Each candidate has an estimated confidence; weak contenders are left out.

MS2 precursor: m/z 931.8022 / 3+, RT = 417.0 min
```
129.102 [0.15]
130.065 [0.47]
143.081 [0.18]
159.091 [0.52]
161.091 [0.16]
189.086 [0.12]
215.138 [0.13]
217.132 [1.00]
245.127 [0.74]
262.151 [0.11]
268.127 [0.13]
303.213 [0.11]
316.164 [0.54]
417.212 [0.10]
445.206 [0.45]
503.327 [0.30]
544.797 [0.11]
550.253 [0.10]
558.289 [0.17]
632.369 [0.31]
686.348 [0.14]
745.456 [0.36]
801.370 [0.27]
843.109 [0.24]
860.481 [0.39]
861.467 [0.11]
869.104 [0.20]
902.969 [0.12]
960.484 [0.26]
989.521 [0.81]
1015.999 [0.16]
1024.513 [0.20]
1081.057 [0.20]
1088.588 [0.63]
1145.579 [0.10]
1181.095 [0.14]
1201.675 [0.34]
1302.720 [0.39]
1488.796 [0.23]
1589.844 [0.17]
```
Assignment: STPFAELQDNTTWTLVEDIESLRK
P(correct): 99%
Other candidates: none
Monoisotopic mass: 2792.3869 Da; Share of listed intensity explained: 87%; Bonds covered: 18 of 23; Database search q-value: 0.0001; Measured neutral mass: 2792.385 Da; Residues whose order the peaks leave open: S1-T2, P3-F4, N10-T11, S21-L22, R23-K24
Peak identities: 129.102: y1-H2O; 159.091: immonium W; 161.091: a2; 189.086: b2; 215.138: int(TL); 217.132: int(PF-CO); 245.127: int(PF); 268.127: b3-H2O; 303.213: y2; 316.164: int(PFA); 417.212: int(TPFA); 445.206: int(PFAE); 503.327: y4; 544.797: y9^2+; 558.289: int(PFAEL); 632.369: y5; 686.348: int(PFAELQ); 745.456: y6; 860.481: y7; 869.104: y22^3+; 902.969: y15^2+; 960.484: y16^2+; 989.521: y8; 1015.999: y17-NH3^2+; 1024.513: y17^2+; 1081.057: y18^2+; 1088.588: y9; 1145.579: y19^2+; 1181.095: y20^2+; 1201.675: y10; 1302.720: y11; 1488.796: y12; 1589.844: y13

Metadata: Source species: Trichoplax sp. H2. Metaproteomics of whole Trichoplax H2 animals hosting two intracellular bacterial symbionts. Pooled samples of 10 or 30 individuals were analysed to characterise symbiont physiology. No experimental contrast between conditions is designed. The sample: material: whole animals. Cleavage enzyme: trypsin. For these measurements the instrument was Q Exactive and fragmentation was done by HCD.